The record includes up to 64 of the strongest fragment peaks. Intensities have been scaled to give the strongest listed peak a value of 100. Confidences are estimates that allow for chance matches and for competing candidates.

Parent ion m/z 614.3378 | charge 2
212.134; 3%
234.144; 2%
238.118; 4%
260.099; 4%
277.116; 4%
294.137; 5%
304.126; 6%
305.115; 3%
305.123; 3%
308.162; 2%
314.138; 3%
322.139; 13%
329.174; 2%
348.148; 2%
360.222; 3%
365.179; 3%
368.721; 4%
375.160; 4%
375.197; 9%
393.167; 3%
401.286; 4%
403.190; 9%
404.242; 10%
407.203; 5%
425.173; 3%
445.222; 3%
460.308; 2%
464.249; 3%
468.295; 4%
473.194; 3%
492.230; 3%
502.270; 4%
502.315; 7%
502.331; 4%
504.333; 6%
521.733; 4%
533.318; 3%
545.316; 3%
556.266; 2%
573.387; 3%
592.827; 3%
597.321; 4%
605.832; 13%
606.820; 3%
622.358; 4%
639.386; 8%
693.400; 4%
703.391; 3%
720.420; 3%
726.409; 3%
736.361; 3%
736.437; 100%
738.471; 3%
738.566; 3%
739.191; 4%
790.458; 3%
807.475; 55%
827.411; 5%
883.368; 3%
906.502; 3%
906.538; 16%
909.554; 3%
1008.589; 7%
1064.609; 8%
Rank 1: YGTVAPHTLIR, 99%
Modified residues: none; Molecular formula: C56H90N16O15; Cleavages seen: 7 of 10; Neutral mass: 1226.661 Da; Order not fixed by the main ion series: G2-T3, L9-R11
Ion assignments: y3 at 401.286 | y4 at 502.331 | y5 at 639.386 | y6 at 736.437 | y6 2+ at 368.721 | y7 at 807.475 | y7 2+ at 404.242 | y8 at 906.538 | y10 at 1064.609 | b3 at 322.139 | y5-NH3 at 622.358 | y7-NH3 at 790.458 | b3-H2O at 304.126 | b4-H2O at 403.190 | a3 at 294.137 | prec-NH3 2+ at 605.832

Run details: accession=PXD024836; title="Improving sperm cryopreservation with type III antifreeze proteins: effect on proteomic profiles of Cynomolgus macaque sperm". Recorded for this sample: organism: Macaca fascicularis; material: sperm. Proteins were proteolysed with trypsin. The spectra were recorded on timsTOF Pro.